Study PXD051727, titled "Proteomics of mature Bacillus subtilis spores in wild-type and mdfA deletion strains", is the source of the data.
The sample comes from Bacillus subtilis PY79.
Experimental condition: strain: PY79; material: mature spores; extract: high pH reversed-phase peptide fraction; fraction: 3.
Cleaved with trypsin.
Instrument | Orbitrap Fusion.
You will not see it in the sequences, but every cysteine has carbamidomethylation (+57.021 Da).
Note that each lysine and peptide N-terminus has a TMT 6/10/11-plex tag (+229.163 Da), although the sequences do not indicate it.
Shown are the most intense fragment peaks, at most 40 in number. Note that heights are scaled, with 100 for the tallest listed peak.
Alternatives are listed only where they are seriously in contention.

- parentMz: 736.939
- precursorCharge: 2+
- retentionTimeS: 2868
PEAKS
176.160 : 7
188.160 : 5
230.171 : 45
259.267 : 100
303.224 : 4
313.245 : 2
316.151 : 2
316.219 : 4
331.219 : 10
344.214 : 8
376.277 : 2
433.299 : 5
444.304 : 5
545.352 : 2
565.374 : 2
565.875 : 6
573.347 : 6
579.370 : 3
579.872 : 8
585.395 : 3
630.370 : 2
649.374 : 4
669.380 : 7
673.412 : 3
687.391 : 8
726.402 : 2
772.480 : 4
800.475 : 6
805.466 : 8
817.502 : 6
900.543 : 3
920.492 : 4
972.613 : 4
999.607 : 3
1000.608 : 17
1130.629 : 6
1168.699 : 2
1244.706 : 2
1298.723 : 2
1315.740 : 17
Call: TLEGGLKPAE [firm]
Chemical formula: C60[13C]8H115N13[15N]2O20 | Monoisotopic mass: 1471.8652 Da | Matched intensity: 33% | Taxon: Bacillus subtilis
Fragment matches:
  316.151 y3
  673.412 y4
  900.543 y7
  331.219 b1
  444.304 b2
  573.347 b3
  630.370 b4
  687.391 b5
  800.475 b6
  579.370 b7++
  669.380 b5-H2O
  303.224 a1
  545.352 a3
  772.480 a6
  230.171 cleaved tag